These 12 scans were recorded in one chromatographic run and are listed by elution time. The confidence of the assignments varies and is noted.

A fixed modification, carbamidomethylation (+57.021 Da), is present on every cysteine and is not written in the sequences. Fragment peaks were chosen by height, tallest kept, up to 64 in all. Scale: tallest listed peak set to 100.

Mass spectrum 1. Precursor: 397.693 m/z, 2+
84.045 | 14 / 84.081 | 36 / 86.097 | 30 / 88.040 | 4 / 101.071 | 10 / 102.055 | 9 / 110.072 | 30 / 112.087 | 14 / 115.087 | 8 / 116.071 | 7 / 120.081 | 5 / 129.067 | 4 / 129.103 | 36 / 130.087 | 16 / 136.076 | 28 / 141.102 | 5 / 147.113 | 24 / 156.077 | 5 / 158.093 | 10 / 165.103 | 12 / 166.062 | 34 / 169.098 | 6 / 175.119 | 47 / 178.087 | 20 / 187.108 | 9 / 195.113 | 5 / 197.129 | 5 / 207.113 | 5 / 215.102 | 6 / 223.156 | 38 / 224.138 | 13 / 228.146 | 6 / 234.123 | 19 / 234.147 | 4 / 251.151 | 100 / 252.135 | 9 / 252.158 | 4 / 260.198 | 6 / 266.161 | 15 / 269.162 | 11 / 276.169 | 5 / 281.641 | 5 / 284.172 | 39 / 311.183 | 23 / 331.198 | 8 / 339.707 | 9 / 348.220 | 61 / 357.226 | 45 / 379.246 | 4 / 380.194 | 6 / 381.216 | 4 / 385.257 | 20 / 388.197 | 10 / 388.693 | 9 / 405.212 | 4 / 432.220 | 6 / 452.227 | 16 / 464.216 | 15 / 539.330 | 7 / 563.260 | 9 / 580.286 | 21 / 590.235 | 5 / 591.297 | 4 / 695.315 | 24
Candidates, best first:
#1 VDQGGYR, more likely than not, 75%
Peak labels:
84.045 | 14 <imm. Q-NH3> / 84.081 | 36 <none> / 86.097 | 30 <none> / 88.040 | 4 <imm. D> / 101.071 | 10 <imm. Q> / 102.055 | 9 <none> / 110.072 | 30 <none> / 112.087 | 14 <imm. R-NH3> / 115.087 | 8 <none> / 116.071 | 7 <none> / 120.081 | 5 <none> / 129.067 | 4 <none> / 129.103 | 36 <none> / 130.087 | 16 <none> / 136.076 | 28 <imm. Y> / 141.102 | 5 <none> / 147.113 | 24 <none> / 156.077 | 5 <none> / 158.093 | 10 <y1-NH3> / 165.103 | 12 <none> / 166.062 | 34 <none> / 169.098 | 6 <none> / 175.119 | 47 <y1> / 178.087 | 20 <none> / 187.108 | 9 <a2> / 195.113 | 5 <none> / 197.129 | 5 <none> / 207.113 | 5 <none> / 215.102 | 6 <b2> / 223.156 | 38 <none> / 224.138 | 13 <none> / 228.146 | 6 <none> / 234.123 | 19 <none> / 234.147 | 4 <none> / 251.151 | 100 <none> / 252.135 | 9 <none> / 252.158 | 4 <none> / 260.198 | 6 <none> / 266.161 | 15 <none> / 269.162 | 11 <none> / 276.169 | 5 <none> / 281.641 | 5 <none> / 284.172 | 39 <none> / 311.183 | 23 <none> / 331.198 | 8 <none> / 339.707 | 9 <none> / 348.220 | 61 <none> / 357.226 | 45 <none> / 379.246 | 4 <none> / 380.194 | 6 <none> / 381.216 | 4 <none> / 385.257 | 20 <none> / 388.197 | 10 <none> / 388.693 | 9 <precursor-H2O^2> / 405.212 | 4 <none> / 432.220 | 6 <none> / 452.227 | 16 <y4> / 464.216 | 15 <none> / 539.330 | 7 <none> / 563.260 | 9 <y5-NH3> / 580.286 | 21 <y5> / 590.235 | 5 <none> / 591.297 | 4 <none> / 695.315 | 24 <y6>

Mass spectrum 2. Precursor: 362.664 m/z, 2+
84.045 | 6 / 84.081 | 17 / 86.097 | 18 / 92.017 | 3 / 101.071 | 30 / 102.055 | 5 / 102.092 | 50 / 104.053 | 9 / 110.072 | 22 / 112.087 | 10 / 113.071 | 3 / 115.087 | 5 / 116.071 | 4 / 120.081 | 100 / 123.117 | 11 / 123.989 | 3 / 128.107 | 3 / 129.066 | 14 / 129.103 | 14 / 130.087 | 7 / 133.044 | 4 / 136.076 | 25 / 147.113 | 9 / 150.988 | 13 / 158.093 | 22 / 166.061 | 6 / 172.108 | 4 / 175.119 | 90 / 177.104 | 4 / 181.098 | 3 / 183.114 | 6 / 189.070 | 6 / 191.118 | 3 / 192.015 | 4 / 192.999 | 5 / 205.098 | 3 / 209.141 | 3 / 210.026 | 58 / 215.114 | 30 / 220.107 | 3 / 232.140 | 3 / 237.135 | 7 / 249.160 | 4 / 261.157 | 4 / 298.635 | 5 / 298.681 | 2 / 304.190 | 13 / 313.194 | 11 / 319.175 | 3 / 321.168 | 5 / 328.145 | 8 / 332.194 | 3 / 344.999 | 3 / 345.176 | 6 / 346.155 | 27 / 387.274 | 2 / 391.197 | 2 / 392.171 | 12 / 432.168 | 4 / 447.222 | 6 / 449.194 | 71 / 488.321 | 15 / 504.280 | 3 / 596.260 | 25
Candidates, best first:
#1 GAFGGCR, less likely, 25%
Peak labels:
84.045 | 6 <none> / 84.081 | 17 <none> / 86.097 | 18 <none> / 92.017 | 3 <none> / 101.071 | 30 <a2> / 102.055 | 5 <none> / 102.092 | 50 <none> / 104.053 | 9 <none> / 110.072 | 22 <none> / 112.087 | 10 <imm. R-NH3> / 113.071 | 3 <none> / 115.087 | 5 <none> / 116.071 | 4 <none> / 120.081 | 100 <imm. F> / 123.117 | 11 <none> / 123.989 | 3 <none> / 128.107 | 3 <none> / 129.066 | 14 <b2> / 129.103 | 14 <none> / 130.087 | 7 <none> / 133.044 | 4 <imm. C(cam)> / 136.076 | 25 <none> / 147.113 | 9 <none> / 150.988 | 13 <none> / 158.093 | 22 <y1-NH3> / 166.061 | 6 <none> / 172.108 | 4 <none> / 175.119 | 90 <y1> / 177.104 | 4 <FG-CO internal> / 181.098 | 3 <none> / 183.114 | 6 <none> / 189.070 | 6 <none> / 191.118 | 3 <none> / 192.015 | 4 <none> / 192.999 | 5 <none> / 205.098 | 3 <FG internal> / 209.141 | 3 <none> / 210.026 | 58 <none> / 215.114 | 30 <none> / 220.107 | 3 <none> / 232.140 | 3 <none> / 237.135 | 7 <none> / 249.160 | 4 <none> / 261.157 | 4 <none> / 298.635 | 5 <y5^2> / 298.681 | 2 <none> / 304.190 | 13 <none> / 313.194 | 11 <none> / 319.175 | 3 <none> / 321.168 | 5 <none> / 328.145 | 8 <none> / 332.194 | 3 <none> / 344.999 | 3 <none> / 345.176 | 6 <none> / 346.155 | 27 <none> / 387.274 | 2 <none> / 391.197 | 2 <none> / 392.171 | 12 <y3> / 432.168 | 4 <y4-NH3> / 447.222 | 6 <none> / 449.194 | 71 <y4> / 488.321 | 15 <none> / 504.280 | 3 <none> / 596.260 | 25 <y5>

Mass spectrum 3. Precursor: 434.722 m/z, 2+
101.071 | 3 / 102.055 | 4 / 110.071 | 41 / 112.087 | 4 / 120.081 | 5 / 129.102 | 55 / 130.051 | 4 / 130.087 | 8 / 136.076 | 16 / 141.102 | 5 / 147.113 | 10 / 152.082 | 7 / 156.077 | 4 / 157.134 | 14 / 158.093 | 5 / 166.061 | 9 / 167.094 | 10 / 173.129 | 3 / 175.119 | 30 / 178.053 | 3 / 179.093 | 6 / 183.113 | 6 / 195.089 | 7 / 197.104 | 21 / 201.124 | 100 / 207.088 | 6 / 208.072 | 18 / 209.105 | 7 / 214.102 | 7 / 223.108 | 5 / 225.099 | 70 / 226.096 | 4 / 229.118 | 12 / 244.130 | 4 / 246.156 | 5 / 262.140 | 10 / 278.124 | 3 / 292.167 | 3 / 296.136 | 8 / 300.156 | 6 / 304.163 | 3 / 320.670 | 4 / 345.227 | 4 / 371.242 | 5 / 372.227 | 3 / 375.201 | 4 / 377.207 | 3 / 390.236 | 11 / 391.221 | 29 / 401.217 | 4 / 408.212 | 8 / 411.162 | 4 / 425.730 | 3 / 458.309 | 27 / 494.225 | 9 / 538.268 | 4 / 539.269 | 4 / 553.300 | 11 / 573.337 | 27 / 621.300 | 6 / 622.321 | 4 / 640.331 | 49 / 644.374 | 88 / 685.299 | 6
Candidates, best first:
#1 DLSYKDK, highly likely, 90%
Chemical formula: C38H61N9O14 | Monoisotopic mass: 867.4338 Da | Matched intensity: 36%
Peak labels:
101.071 | 3 <none> / 102.055 | 4 <none> / 110.071 | 41 <none> / 112.087 | 4 <none> / 120.081 | 5 <none> / 129.102 | 55 <y1-H2O> / 130.051 | 4 <none> / 130.087 | 8 <y1-NH3> / 136.076 | 16 <imm. Y> / 141.102 | 5 <none> / 147.113 | 10 <y1> / 152.082 | 7 <none> / 156.077 | 4 <none> / 157.134 | 14 <none> / 158.093 | 5 <none> / 166.061 | 9 <none> / 167.094 | 10 <none> / 173.129 | 3 <none> / 175.119 | 30 <none> / 178.053 | 3 <none> / 179.093 | 6 <none> / 183.113 | 6 <none> / 195.089 | 7 <none> / 197.104 | 21 <none> / 201.124 | 100 <a2> / 207.088 | 6 <none> / 208.072 | 18 <none> / 209.105 | 7 <none> / 214.102 | 7 <none> / 223.108 | 5 <none> / 225.099 | 70 <none> / 226.096 | 4 <none> / 229.118 | 12 <b2> / 244.130 | 4 <y2-H2O> / 246.156 | 5 <none> / 262.140 | 10 <y2> / 278.124 | 3 <none> / 292.167 | 3 <none> / 296.136 | 8 <none> / 300.156 | 6 <none> / 304.163 | 3 <b5^2> / 320.670 | 4 <y5^2> / 345.227 | 4 <none> / 371.242 | 5 <none> / 372.227 | 3 <y3-H2O> / 375.201 | 4 <none> / 377.207 | 3 <y6^2> / 390.236 | 11 <y3> / 391.221 | 29 <none> / 401.217 | 4 <none> / 408.212 | 8 <none> / 411.162 | 4 <none> / 425.730 | 3 <none> / 458.309 | 27 <none> / 494.225 | 9 <SYKD internal> / 538.268 | 4 <none> / 539.269 | 4 <none> / 553.300 | 11 <y4> / 573.337 | 27 <none> / 621.300 | 6 <none> / 622.321 | 4 <y5-H2O> / 640.331 | 49 <y5> / 644.374 | 88 <none> / 685.299 | 6 <none>

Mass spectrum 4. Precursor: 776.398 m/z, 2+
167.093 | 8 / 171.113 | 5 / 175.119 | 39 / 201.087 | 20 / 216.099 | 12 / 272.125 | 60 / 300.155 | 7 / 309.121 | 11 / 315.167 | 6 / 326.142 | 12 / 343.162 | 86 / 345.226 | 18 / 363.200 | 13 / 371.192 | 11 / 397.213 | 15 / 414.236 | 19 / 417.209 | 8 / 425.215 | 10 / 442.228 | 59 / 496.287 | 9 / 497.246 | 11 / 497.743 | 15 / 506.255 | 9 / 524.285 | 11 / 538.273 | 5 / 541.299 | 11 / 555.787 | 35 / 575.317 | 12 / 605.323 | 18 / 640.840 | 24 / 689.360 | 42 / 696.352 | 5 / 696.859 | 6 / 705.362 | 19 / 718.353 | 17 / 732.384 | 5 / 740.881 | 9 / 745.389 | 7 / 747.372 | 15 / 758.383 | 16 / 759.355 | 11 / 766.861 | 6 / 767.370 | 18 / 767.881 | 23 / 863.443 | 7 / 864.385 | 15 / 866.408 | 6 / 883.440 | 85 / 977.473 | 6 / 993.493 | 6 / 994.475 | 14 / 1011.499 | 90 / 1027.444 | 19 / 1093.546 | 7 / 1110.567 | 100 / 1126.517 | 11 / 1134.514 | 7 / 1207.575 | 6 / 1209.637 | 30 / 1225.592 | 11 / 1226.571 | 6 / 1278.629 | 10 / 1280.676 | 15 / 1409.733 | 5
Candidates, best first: no confident match

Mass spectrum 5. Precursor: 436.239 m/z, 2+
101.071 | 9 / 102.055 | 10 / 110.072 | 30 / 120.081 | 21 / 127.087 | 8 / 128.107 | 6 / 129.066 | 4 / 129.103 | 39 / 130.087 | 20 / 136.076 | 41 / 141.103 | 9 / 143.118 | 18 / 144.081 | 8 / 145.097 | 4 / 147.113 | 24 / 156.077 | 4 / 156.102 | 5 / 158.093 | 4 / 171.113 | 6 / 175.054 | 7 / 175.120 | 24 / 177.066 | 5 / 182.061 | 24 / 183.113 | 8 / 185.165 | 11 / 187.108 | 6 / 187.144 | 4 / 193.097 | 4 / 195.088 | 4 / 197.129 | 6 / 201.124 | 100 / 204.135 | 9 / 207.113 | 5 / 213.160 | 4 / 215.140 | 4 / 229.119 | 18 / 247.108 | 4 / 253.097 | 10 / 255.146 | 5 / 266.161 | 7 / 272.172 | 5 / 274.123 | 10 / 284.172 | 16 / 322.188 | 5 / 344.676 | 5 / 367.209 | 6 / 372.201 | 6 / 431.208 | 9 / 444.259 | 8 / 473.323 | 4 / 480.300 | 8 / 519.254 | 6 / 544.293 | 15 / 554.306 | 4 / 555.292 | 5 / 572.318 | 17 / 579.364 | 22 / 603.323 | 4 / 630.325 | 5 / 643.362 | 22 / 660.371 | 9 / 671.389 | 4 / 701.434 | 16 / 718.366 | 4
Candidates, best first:
#1 DIVLM(ox)HK, highly likely, 90%
Chemical formula: C38H66N10O11S | Monoisotopic mass: 870.4633 Da | Matched intensity: 44% | Protein match: Dipeptidyl peptidase 3 (101739960, A0A8R1WH64) | Location: 693-699
Peak labels:
101.071 | 9 <none> / 102.055 | 10 <none> / 110.072 | 30 <imm. H> / 120.081 | 21 <none> / 127.087 | 8 <none> / 128.107 | 6 <none> / 129.066 | 4 <none> / 129.103 | 39 <y1-H2O> / 130.087 | 20 <y1-NH3> / 136.076 | 41 <none> / 141.103 | 9 <none> / 143.118 | 18 <none> / 144.081 | 8 <none> / 145.097 | 4 <none> / 147.113 | 24 <y1> / 156.077 | 4 <none> / 156.102 | 5 <none> / 158.093 | 4 <none> / 171.113 | 6 <none> / 175.054 | 7 <none> / 175.120 | 24 <none> / 177.066 | 5 <none> / 182.061 | 24 <none> / 183.113 | 8 <none> / 185.165 | 11 <none> / 187.108 | 6 <none> / 187.144 | 4 <none> / 193.097 | 4 <none> / 195.088 | 4 <none> / 197.129 | 6 <none> / 201.124 | 100 <a2> / 204.135 | 9 <none> / 207.113 | 5 <none> / 213.160 | 4 <none> / 215.140 | 4 <none> / 229.119 | 18 <b2> / 247.108 | 4 <none> / 253.097 | 10 <none> / 255.146 | 5 <none> / 266.161 | 7 <y2-H2O> / 272.172 | 5 <none> / 274.123 | 10 <none> / 284.172 | 16 <y2> / 322.188 | 5 <y5^2> / 344.676 | 5 <none> / 367.209 | 6 <y3-CH4SO> / 372.201 | 6 <none> / 431.208 | 9 <y3> / 444.259 | 8 <none> / 473.323 | 4 <none> / 480.300 | 8 <none> / 519.254 | 6 <none> / 544.293 | 15 <y4> / 554.306 | 4 <none> / 555.292 | 5 <none> / 572.318 | 17 <none> / 579.364 | 22 <y5-CH4SO> / 603.323 | 4 <none> / 630.325 | 5 <none> / 643.362 | 22 <y5> / 660.371 | 9 <none> / 671.389 | 4 <none> / 701.434 | 16 <none> / 718.366 | 4 <none>

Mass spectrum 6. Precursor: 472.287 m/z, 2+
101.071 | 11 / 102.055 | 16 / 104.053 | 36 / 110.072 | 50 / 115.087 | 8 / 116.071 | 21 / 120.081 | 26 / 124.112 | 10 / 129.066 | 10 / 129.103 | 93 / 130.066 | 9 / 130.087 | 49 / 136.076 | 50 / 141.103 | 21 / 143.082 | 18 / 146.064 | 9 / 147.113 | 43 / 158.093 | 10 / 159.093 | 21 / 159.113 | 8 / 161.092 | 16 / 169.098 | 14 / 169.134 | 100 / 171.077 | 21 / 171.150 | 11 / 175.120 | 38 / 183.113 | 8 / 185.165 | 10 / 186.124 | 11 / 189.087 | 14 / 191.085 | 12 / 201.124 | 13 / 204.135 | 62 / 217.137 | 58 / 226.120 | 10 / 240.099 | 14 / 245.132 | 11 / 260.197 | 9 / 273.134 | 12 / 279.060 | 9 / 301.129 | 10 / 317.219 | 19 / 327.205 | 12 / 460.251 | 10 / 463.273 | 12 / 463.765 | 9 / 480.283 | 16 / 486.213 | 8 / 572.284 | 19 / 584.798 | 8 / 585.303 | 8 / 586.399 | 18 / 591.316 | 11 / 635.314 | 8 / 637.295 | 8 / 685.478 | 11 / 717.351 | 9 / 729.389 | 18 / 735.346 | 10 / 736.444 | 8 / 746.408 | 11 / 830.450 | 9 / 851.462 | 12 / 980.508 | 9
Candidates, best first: none found

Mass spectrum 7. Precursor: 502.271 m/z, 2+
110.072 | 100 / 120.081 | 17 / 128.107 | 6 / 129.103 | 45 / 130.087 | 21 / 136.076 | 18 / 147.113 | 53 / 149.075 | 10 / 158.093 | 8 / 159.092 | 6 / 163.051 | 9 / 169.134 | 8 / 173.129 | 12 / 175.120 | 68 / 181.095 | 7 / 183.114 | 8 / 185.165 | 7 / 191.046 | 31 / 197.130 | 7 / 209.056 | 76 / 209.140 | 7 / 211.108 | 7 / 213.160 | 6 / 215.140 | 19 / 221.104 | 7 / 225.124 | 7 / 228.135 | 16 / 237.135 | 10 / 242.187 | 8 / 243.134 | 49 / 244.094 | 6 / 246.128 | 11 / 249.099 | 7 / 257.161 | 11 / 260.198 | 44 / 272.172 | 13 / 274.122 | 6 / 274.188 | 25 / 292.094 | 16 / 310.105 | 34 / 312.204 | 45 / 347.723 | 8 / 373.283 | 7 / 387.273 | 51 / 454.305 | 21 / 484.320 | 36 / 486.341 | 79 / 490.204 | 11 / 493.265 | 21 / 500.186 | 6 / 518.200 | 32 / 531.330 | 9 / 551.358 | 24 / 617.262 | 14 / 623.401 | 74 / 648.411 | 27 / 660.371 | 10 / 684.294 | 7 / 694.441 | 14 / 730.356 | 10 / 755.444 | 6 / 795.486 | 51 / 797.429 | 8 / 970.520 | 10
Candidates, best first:
#1 (ac)-SECVVLVR, about even, 45%
Peak labels:
110.072 | 100 <none> / 120.081 | 17 <none> / 128.107 | 6 <none> / 129.103 | 45 <none> / 130.087 | 21 <none> / 136.076 | 18 <none> / 147.113 | 53 <none> / 149.075 | 10 <none> / 158.093 | 8 <y1-NH3> / 159.092 | 6 <none> / 163.051 | 9 <none> / 169.134 | 8 <none> / 173.129 | 12 <none> / 175.120 | 68 <y1> / 181.095 | 7 <none> / 183.114 | 8 <none> / 185.165 | 7 <none> / 191.046 | 31 <none> / 197.130 | 7 <none> / 209.056 | 76 <none> / 209.140 | 7 <none> / 211.108 | 7 <none> / 213.160 | 6 <none> / 215.140 | 19 <none> / 221.104 | 7 <none> / 225.124 | 7 <none> / 228.135 | 16 <none> / 237.135 | 10 <none> / 242.187 | 8 <none> / 243.134 | 49 <none> / 244.094 | 6 <none> / 246.128 | 11 <none> / 249.099 | 7 <none> / 257.161 | 11 <y2-NH3> / 260.198 | 44 <none> / 272.172 | 13 <none> / 274.122 | 6 <none> / 274.188 | 25 <y2> / 292.094 | 16 <none> / 310.105 | 34 <none> / 312.204 | 45 <none> / 347.723 | 8 <none> / 373.283 | 7 <none> / 387.273 | 51 <y3> / 454.305 | 21 <none> / 484.320 | 36 <none> / 486.341 | 79 <y4> / 490.204 | 11 <none> / 493.265 | 21 <precursor-H2O^2> / 500.186 | 6 <b4-H2O> / 518.200 | 32 <none> / 531.330 | 9 <none> / 551.358 | 24 <none> / 617.262 | 14 <b5> / 623.401 | 74 <none> / 648.411 | 27 <none> / 660.371 | 10 <none> / 684.294 | 7 <none> / 694.441 | 14 <none> / 730.356 | 10 <none> / 755.444 | 6 <none> / 795.486 | 51 <none> / 797.429 | 8 <none> / 970.520 | 10 <none>

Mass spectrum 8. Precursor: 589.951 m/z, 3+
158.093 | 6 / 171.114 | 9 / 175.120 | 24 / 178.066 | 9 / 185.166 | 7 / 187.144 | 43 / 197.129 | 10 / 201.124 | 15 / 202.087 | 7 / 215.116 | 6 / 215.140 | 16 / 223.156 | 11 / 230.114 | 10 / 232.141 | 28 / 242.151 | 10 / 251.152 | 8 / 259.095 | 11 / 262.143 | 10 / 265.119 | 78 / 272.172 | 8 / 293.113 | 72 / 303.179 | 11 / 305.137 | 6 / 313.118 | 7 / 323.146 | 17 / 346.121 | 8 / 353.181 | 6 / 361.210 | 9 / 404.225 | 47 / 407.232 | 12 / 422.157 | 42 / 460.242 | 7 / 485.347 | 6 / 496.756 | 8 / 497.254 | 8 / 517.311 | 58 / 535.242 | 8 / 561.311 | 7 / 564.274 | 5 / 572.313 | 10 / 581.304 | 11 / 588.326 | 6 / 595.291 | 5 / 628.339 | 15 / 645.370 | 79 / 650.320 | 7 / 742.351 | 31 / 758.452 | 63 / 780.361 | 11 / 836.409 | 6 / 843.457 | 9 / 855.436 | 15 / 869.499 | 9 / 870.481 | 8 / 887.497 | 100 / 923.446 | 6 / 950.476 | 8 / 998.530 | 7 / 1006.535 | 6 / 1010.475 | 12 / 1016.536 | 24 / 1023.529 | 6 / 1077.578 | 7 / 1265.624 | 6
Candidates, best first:
#1 TLCQGMAYDENPLKK, about even, 60%
Peak labels:
158.093 | 6 <none> / 171.114 | 9 <none> / 175.120 | 24 <none> / 178.066 | 9 <none> / 185.166 | 7 <none> / 187.144 | 43 <a2> / 197.129 | 10 <b2-H2O> / 201.124 | 15 <none> / 202.087 | 7 <none> / 215.116 | 6 <none> / 215.140 | 16 <b2> / 223.156 | 11 <none> / 230.114 | 10 <none> / 232.141 | 28 <none> / 242.151 | 10 <none> / 251.152 | 8 <none> / 259.095 | 11 <none> / 262.143 | 10 <none> / 265.119 | 78 <none> / 272.172 | 8 <none> / 293.113 | 72 <none> / 303.179 | 11 <none> / 305.137 | 6 <none> / 313.118 | 7 <none> / 323.146 | 17 <none> / 346.121 | 8 <none> / 353.181 | 6 <none> / 361.210 | 9 <none> / 404.225 | 47 <none> / 407.232 | 12 <none> / 422.157 | 42 <none> / 460.242 | 7 <none> / 485.347 | 6 <y4> / 496.756 | 8 <none> / 497.254 | 8 <none> / 517.311 | 58 <none> / 535.242 | 8 <none> / 561.311 | 7 <none> / 564.274 | 5 <none> / 572.313 | 10 <none> / 581.304 | 11 <none> / 588.326 | 6 <none> / 595.291 | 5 <none> / 628.339 | 15 <none> / 645.370 | 79 <none> / 650.320 | 7 <none> / 742.351 | 31 <none> / 758.452 | 63 <none> / 780.361 | 11 <none> / 836.409 | 6 <none> / 843.457 | 9 <y7> / 855.436 | 15 <none> / 869.499 | 9 <none> / 870.481 | 8 <none> / 887.497 | 100 <none> / 923.446 | 6 <none> / 950.476 | 8 <none> / 998.530 | 7 <none> / 1006.535 | 6 <y8> / 1010.475 | 12 <none> / 1016.536 | 24 <none> / 1023.529 | 6 <none> / 1077.578 | 7 <y9> / 1265.624 | 6 <y11>
Likely also present: YEELQITAGR (2+, m/z 590.31): y1 175.120, y2 232.141, b2 293.113, y3 303.179, y4 404.225, b3 422.157, y5 517.311, b4 535.242, y6 645.370, y7 758.452, y8 887.497, y9 1016.536

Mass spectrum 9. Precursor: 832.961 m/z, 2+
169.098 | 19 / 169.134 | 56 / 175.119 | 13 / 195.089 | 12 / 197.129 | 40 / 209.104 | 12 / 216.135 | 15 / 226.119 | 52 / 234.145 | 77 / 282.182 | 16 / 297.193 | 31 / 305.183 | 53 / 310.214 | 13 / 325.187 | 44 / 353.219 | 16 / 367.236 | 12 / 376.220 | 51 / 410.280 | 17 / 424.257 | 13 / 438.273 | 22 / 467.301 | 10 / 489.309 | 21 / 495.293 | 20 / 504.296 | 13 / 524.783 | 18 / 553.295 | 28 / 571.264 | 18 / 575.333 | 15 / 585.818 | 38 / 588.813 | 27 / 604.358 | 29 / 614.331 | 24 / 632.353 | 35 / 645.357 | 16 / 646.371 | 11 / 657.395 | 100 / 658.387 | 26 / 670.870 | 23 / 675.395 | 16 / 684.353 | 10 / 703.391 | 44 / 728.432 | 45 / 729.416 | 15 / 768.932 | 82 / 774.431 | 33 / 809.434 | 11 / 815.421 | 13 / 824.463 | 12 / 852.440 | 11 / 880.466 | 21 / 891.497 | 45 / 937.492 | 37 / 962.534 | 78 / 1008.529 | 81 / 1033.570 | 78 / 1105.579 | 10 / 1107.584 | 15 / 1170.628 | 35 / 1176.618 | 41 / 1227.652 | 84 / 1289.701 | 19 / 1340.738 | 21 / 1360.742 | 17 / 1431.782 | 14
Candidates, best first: no confident match

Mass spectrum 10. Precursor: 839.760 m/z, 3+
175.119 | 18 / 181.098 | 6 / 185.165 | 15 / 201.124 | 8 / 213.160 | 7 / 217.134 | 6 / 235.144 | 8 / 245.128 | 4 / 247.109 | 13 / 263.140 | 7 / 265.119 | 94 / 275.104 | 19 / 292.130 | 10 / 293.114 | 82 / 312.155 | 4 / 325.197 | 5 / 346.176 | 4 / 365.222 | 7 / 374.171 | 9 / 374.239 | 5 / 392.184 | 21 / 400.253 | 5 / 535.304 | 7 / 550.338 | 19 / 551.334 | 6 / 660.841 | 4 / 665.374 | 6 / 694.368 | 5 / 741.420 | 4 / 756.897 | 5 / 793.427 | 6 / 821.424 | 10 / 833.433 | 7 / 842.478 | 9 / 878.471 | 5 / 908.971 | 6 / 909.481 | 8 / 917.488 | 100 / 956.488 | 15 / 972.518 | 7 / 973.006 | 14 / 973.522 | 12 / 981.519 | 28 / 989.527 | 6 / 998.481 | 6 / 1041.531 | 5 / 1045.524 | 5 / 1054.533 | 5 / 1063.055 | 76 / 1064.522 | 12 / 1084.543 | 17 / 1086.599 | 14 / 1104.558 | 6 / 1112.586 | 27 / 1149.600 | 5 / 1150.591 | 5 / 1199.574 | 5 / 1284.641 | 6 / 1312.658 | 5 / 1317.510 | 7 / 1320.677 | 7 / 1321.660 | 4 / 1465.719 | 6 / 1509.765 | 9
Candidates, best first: none found

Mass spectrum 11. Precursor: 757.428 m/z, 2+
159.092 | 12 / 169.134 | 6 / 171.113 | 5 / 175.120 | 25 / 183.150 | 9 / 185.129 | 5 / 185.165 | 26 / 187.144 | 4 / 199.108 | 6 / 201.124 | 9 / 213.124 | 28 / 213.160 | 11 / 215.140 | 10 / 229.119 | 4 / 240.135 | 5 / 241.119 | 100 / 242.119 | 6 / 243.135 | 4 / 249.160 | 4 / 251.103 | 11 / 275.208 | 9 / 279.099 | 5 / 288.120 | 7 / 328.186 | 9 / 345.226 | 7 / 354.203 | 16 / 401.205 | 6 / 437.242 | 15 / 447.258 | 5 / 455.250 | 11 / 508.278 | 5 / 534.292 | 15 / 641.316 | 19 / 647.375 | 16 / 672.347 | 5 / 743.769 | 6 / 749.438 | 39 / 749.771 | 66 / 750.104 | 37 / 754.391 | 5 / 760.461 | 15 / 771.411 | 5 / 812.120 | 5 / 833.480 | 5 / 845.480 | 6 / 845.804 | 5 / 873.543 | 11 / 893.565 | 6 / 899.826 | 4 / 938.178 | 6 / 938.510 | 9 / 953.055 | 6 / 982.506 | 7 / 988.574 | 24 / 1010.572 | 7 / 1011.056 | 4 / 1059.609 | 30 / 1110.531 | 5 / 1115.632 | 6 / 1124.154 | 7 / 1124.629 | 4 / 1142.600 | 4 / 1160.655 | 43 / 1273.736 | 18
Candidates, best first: no peptide assigned

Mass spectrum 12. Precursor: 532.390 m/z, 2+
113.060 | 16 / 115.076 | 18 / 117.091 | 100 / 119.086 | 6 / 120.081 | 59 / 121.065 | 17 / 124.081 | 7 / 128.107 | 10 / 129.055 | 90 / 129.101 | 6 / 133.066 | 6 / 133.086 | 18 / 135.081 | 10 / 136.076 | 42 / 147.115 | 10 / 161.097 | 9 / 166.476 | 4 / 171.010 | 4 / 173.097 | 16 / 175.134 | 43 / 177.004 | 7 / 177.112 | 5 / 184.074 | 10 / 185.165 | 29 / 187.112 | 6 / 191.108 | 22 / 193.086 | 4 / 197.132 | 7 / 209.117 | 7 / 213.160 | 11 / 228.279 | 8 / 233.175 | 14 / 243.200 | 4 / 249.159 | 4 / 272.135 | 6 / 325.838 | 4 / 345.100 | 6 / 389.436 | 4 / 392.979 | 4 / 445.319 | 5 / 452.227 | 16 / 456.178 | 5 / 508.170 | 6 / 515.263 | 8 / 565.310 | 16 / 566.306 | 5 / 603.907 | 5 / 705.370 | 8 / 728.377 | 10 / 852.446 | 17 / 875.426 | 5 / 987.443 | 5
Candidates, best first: no peptide assigned

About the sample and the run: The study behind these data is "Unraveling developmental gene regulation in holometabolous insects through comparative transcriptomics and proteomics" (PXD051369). Sample source (organism): Bombyx mori. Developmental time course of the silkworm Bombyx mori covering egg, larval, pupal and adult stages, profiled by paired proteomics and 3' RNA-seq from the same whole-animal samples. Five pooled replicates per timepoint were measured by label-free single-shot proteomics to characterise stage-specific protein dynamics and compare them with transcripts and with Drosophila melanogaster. Recorded for this sample: material: whole animal; time: pupa, day 3 post-pupation; stage: pupa. Enzyme: trypsin. Spectra from Orbitrap Exploris 480, fragmentation method HCD.